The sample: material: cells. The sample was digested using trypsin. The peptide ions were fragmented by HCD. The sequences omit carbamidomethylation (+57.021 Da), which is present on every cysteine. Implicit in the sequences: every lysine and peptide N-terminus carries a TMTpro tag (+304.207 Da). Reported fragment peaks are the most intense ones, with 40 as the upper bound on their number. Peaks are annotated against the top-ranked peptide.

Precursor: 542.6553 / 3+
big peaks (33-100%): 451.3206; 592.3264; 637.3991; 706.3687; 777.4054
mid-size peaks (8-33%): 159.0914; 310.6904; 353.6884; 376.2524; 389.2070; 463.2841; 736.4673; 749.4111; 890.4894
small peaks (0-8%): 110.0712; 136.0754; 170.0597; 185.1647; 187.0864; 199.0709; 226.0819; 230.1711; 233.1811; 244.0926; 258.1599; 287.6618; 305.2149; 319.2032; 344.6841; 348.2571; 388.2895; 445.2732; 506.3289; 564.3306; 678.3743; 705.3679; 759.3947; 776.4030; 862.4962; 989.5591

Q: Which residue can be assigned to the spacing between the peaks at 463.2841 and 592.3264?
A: Taking the difference yields 129.0423, in agreement with glutamate (E), residue mass 129.0426.

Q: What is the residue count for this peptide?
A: A total of 9 residues.

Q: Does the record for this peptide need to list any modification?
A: No, nothing to report.

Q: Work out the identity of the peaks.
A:
- 451.3206: y1 +K
- 637.3991: y2 +W
- 319.2032: y2²⁺
- 736.4673: y3 +V
- 376.2524: b1 +A
- 463.2841: b2 +S
- 592.3264: b3 +E
- 706.3687: b4 +N
- 777.4054: b5 +A
- 890.4894: b6 +I
- 989.5591: b7 +V
- 310.6904: y2-NH3²⁺
- 445.2732: b2-H2O
- 759.3947: b5-H2O
- 348.2571: a1
- 564.3306: a3
- 678.3743: a4
- 749.4111: a5
- 862.4962: a6
- 226.0819: int. EN-H2O
- 244.0926: int. EN
- 159.0914: Imm-W
- 305.2149: intact tag

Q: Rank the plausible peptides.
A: ASENAIVWK (0.99)

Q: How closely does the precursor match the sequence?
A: The theoretical m/z is 542.6551, which gives an error of +0.4 ppm.

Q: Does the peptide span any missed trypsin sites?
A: Zero.

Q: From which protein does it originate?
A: AP-2 complex subunit mu (AP2M1, Q96CW1), residues 346 to 354.